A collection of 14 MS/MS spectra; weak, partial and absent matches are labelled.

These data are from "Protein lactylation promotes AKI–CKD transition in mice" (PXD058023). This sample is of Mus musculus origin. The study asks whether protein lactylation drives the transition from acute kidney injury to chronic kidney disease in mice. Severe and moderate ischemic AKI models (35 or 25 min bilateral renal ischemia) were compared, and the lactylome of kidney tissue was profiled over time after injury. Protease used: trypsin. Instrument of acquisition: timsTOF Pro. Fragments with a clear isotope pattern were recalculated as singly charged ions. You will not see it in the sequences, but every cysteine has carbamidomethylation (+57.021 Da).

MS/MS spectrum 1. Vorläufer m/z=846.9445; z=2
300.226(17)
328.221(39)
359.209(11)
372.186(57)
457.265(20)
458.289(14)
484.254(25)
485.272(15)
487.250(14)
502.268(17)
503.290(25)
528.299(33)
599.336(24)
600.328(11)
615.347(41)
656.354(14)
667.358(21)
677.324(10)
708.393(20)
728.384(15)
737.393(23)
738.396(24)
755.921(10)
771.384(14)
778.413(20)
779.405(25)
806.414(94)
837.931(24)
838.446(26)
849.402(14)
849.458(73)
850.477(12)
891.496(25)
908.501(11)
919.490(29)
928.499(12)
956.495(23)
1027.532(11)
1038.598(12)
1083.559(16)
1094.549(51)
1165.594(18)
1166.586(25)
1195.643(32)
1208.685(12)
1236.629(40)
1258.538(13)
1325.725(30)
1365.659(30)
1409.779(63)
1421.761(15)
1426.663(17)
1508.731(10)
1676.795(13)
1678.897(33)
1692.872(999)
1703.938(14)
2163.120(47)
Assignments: 503.290 -> y4+, 737.393 -> y6+, 850.477 -> y7+, 1094.549 -> y9+, 1165.594 -> y10+, 1236.629 -> y11+, 1365.659 -> y12+, 328.221 -> b2+, 457.265 -> b3+, 528.299 -> b4+, 599.336 -> b5+, 728.384 -> b6+, 956.495 -> b8+, 1027.532 -> b9+, 300.226 -> a2+, 928.499 -> a8+, 837.931 -> p-H2O++, 838.446 -> p-NH3++, 1692.872 -> p+
Suggested sequence: K(+86.04)LEAAEDIAYQLSR
Probability: 90%
Molecular formula: C74H121N19O26; Theoretical neutral mass: 1691.8730 Da; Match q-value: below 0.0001; Residues the ladder does not order: K1-L2, Q11-R14

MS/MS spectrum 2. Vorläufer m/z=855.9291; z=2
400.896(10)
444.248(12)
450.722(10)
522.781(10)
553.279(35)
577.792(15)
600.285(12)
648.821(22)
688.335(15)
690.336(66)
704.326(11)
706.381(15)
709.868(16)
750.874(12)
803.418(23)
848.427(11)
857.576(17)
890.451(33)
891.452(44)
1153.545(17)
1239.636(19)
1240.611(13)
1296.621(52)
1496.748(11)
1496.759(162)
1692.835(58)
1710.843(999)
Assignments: 553.279 -> y5+, 690.336 -> y6+, 803.418 -> y7+, 890.451 -> y8+, 1239.636 -> y11+, 1296.621 -> y12+, 648.821 -> y12++, 1496.748 -> y13+, 704.326 -> b6-H2O+, 1710.843 -> p+
Suggested sequence: DVK(+72.02)GSYVSIHSSGFR
Probability: 90%
Molecular formula: C75H115N21O25; Theoretical neutral mass: 1709.8373 Da; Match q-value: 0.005; Residues the ladder does not order: D1-V2, S5-V7, S11-R15

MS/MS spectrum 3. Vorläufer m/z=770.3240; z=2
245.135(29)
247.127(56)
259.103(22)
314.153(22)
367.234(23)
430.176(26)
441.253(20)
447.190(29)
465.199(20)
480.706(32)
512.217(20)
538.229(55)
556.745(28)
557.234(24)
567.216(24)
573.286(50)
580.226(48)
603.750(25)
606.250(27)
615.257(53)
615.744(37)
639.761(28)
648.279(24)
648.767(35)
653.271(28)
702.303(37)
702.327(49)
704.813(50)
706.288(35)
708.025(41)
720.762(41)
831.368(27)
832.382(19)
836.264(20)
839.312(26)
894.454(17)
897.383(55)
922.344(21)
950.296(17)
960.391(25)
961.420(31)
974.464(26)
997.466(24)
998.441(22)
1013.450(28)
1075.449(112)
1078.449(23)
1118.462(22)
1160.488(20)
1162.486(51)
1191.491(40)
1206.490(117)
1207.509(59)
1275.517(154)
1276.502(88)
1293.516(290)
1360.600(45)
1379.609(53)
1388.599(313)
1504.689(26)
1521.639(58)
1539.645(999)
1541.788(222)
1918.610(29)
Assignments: 247.127 -> y2+, 465.199 -> y4+, 580.226 -> y5+, 648.767 -> y10++, 573.286 -> b4+, 702.327 -> b5+, 831.368 -> b6+, 480.706 -> b7++, 1075.449 -> b8+, 538.229 -> b8++, 1206.490 -> b9+, 603.750 -> b9++, 1293.516 -> b10+, 447.190 -> y4-H2O+, 639.761 -> y10-H2O++, 1275.517 -> b10-H2O+, 1276.502 -> b10-NH3+, 1388.599 -> b11-H2O+
Suggested sequence: DKK(+86.04)DEEEDMSLD
Probability: 65%
Could also be: DK(+86.04)KDEEEDMSLD 20%

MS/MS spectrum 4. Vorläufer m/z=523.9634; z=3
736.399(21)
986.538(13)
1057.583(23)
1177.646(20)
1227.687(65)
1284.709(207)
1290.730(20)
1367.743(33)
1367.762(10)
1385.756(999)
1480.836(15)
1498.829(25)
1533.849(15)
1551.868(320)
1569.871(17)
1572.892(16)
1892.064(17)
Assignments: 736.399 -> y5+, 986.538 -> y7+, 1057.583 -> y8+, 1227.687 -> y10+, 1284.709 -> y11+, 1385.756 -> y12+, 1498.829 -> y13+, 1367.743 -> y12-H2O+, 1480.836 -> y13-H2O+, 1569.871 -> p+
Suggested sequence: ALTGGIAHLFK(+72.02)QNK
Probability: 70%
Could also be: none of these 30%

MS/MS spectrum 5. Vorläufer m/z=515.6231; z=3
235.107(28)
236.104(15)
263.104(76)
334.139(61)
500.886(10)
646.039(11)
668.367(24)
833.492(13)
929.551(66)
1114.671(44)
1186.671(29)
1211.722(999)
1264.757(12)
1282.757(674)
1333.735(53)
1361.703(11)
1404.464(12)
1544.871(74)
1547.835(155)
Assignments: 929.551 -> y7+, 1114.671 -> y9+, 1211.722 -> y10+, 1282.757 -> y11+, 263.104 -> b2+, 334.139 -> b3+, 235.107 -> a2+
Suggested sequence: DFAPGKPLK(+72.02)CVIK
Probability: 35%
Could also be: none of these 65%

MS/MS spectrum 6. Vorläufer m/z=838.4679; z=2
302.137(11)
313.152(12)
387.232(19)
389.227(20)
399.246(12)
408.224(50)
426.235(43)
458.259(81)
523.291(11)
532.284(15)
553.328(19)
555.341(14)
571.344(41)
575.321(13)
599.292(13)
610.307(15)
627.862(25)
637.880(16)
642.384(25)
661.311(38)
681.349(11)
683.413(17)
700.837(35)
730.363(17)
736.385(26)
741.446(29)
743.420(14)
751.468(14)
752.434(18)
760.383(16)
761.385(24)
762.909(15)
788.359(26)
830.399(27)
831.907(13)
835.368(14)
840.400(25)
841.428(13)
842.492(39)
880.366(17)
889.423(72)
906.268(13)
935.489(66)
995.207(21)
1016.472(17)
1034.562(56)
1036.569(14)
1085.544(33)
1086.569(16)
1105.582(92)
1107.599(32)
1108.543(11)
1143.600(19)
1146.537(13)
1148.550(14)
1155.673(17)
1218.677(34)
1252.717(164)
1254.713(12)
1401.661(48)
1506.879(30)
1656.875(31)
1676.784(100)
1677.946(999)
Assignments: 935.489 -> y8+, 1034.562 -> y9+, 1105.582 -> y10+, 1218.677 -> y11+, 752.434 -> y13++, 458.259 -> b4+, 571.344 -> b5+, 642.384 -> b6+, 741.446 -> b7+, 842.492 -> b8+, 743.420 -> y13-H2O++, 553.328 -> b5-H2O+
Suggested sequence: TAK(+86.04)AIAVTVQEMVTK
Probability: 40%
Could also be: none of these 60%

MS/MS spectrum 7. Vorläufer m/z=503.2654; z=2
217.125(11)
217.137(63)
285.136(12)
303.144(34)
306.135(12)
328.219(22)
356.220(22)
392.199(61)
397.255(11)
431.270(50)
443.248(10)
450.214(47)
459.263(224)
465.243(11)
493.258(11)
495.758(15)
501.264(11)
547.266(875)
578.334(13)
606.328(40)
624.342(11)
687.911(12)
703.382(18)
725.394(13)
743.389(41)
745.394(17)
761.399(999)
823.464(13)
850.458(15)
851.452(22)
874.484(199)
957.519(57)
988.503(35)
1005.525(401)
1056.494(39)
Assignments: 303.144 -> y2+, 450.214 -> y3+, 547.266 -> y4+, 761.399 -> y5+, 874.484 -> y6+, 459.263 -> b3+, 703.382 -> b5+, 850.458 -> b6+, 285.136 -> y2-H2O+, 217.137 -> a2+, 431.270 -> a3+, 1005.525 -> p+, 392.199 -> internal PFF, 606.328 -> internal K(+86.04)PFF
Suggested sequence: MIK(+86.04)PFFH
Probability: 90%
Molecular formula: C50H72N10O10S; Theoretical neutral mass: 1004.5154 Da; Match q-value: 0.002; Residues the ladder does not order: none

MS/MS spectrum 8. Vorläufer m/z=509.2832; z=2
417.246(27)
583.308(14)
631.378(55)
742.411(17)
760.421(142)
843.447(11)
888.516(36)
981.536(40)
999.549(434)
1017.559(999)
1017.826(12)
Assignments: 417.246 -> y3+, 631.378 -> y4+, 760.421 -> y5+, 888.516 -> y6+, 843.447 -> b6+, 742.411 -> y5-H2O+, 583.308 -> b4-H2O+, 1017.559 -> p+
Suggested sequence: EKEK(+86.04)IER
Probability: 85%
Could also be: none of these 15%
Molecular formula: C43H76N12O16; Theoretical neutral mass: 1016.5502 Da; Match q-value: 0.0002; Residues the ladder does not order: I5-E6

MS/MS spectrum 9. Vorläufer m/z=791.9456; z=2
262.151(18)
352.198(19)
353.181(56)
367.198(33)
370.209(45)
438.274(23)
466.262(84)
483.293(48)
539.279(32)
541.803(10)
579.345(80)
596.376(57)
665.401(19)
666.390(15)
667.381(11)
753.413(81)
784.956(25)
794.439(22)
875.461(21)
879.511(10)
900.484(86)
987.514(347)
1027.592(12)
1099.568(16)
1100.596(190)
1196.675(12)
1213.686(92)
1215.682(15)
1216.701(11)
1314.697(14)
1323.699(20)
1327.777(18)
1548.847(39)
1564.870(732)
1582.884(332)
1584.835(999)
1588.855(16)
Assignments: 367.198 -> y3+, 539.279 -> y5+, 753.413 -> y6+, 900.484 -> y7+, 987.514 -> y8+, 1100.596 -> y9+, 1213.686 -> y10+, 370.209 -> b3+, 483.293 -> b4+, 596.376 -> b5+, 1216.701 -> b10+, 541.803 -> y9-H2O++, 352.198 -> b3-H2O+, 353.181 -> b3-NH3+, 466.262 -> b4-NH3+, 579.345 -> b5-NH3+, 665.401 -> b6-H2O+, 1582.884 -> p+
Suggested sequence: QQILLSFK(+86.04)TAYGK
Probability: 90%
Molecular formula: C74H119N17O21; Theoretical neutral mass: 1581.8766 Da; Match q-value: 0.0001; Residues the ladder does not order: Q1-I3, T9-A10, Y11-K13

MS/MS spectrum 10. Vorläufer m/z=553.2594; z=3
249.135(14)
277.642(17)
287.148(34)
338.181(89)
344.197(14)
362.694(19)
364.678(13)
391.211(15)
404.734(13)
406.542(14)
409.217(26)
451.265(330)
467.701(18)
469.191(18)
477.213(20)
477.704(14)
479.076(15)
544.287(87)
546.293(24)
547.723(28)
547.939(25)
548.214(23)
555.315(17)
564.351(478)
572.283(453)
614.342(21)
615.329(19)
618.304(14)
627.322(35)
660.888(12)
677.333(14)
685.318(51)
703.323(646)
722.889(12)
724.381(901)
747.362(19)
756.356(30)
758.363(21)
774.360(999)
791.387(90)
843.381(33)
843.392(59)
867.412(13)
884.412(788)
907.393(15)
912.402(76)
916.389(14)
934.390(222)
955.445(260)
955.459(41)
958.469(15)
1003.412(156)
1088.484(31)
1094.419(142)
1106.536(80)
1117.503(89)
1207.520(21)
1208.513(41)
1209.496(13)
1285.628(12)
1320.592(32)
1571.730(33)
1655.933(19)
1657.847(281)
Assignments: 338.181 -> y2+, 451.265 -> y3+, 564.351 -> y4+, 724.381 -> y5+, 362.694 -> y5++, 884.412 -> y6+, 955.445 -> y7+, 409.217 -> b3+, 572.283 -> b4+, 703.323 -> b5+, 774.360 -> b6+, 934.390 -> b7+, 467.701 -> b7++, 1094.419 -> b8+, 1207.520 -> b9+, 1320.592 -> b10+, 391.211 -> b3-H2O+, 277.642 -> b4-H2O++, 685.318 -> b5-H2O+, 756.356 -> b6-H2O+, 916.389 -> b7-H2O+, 544.287 -> a4+
Suggested sequence: HGK(+86.04)YMACCLLYR
Probability: 90%
Molecular formula: C72H112N20O19S3; Theoretical neutral mass: 1656.7575 Da; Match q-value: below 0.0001; Residues the ladder does not order: H1-K3, Y11-R12

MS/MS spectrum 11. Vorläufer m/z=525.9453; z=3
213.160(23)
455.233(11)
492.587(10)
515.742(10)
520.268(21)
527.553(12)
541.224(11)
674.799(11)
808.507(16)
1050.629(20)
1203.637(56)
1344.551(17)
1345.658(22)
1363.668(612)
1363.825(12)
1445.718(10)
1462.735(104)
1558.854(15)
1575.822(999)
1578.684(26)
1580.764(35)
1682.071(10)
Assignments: 1203.637 -> y10+, 1363.668 -> y11+, 1462.735 -> y12+, 213.160 -> b2+, 1345.658 -> y11-H2O+, 1445.718 -> y12-NH3+, 520.268 -> p-NH3+++, 1575.822 -> p+
Suggested sequence: LVCGDHSFVK(+86.04)VTK
Probability: 30%
Could also be: none of these 70%

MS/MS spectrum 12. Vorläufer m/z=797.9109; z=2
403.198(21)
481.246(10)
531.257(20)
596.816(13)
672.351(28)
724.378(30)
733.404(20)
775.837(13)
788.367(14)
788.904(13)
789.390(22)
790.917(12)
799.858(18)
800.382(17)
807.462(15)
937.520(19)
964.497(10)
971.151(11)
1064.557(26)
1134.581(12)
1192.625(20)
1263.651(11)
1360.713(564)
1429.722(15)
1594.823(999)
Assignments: 807.462 -> y6+, 1064.557 -> y8+, 1192.625 -> y9+, 596.816 -> y9++, 1263.651 -> y10+, 1360.713 -> y11+, 724.378 -> y12++, 403.198 -> b4+, 531.257 -> b5+, 788.367 -> b7+, 672.351 -> y11-NH3++, 1429.722 -> y12-H2O+, 788.904 -> p-H2O++, 789.390 -> p-NH3++, 1594.823 -> p+
Suggested sequence: FSPAQQEK(+86.04)LFGEK
Probability: 65%
Could also be: FSPAQQEKLFGEK(+86.04) 20%; none of these 15%

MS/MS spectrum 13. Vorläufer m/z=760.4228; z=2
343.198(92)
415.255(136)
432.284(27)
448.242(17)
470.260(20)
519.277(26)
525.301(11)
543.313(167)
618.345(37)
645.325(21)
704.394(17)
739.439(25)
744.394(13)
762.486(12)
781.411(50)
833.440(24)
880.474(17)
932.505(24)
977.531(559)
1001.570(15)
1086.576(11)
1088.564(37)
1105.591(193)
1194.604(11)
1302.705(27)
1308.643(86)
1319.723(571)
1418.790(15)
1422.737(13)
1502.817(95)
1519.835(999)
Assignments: 448.242 -> y4+, 519.277 -> y5+, 618.345 -> y6+, 781.411 -> y7+, 880.474 -> y8+, 977.531 -> y9+, 1105.591 -> y10+, 1319.723 -> y11+, 1418.790 -> y12+, 415.255 -> b3+, 543.313 -> b4+, 739.439 -> b6+, 1001.570 -> b8+, 1088.564 -> y10-NH3+, 1302.705 -> y11-NH3+, 525.301 -> b4-H2O+, 1519.835 -> p+, 343.198 -> internal K(+86.04)Q, 645.325 -> internal PVYVAD
Suggested sequence: TVK(+86.04)QPVYVADVSK
Probability: 90%
Molecular formula: C69H114N16O22; Theoretical neutral mass: 1518.8294 Da; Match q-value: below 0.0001; Residues the ladder does not order: D10-K13

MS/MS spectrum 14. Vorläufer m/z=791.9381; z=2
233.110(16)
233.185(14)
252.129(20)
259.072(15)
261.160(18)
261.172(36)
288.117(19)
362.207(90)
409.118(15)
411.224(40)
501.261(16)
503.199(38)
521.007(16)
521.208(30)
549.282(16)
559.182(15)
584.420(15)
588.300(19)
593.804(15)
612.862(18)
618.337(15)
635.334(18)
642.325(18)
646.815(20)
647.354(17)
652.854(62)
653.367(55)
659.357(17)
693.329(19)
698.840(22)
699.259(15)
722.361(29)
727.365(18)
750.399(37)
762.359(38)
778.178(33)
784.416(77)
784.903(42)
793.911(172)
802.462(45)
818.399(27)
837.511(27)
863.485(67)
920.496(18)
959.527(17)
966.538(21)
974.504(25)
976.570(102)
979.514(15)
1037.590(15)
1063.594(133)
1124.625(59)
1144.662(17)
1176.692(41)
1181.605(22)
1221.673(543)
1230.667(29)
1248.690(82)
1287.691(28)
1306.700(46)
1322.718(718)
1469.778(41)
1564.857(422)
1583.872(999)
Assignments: 411.224 -> y3+, 837.511 -> y6+, 966.538 -> y7+, 1037.590 -> y8+, 1124.625 -> y9+, 1221.673 -> y10+, 1322.718 -> y11+, 1469.778 -> y12+, 261.160 -> b2+, 362.207 -> b3+, 652.854 -> y11-H2O++, 659.357 -> b11-H2O++, 288.117 -> internal SAE
Suggested sequence: IFTPSAEIVK(+86.04)YTK
Probability: 65%
Could also be: IFTPSAEIVKYTK(+86.04) 20%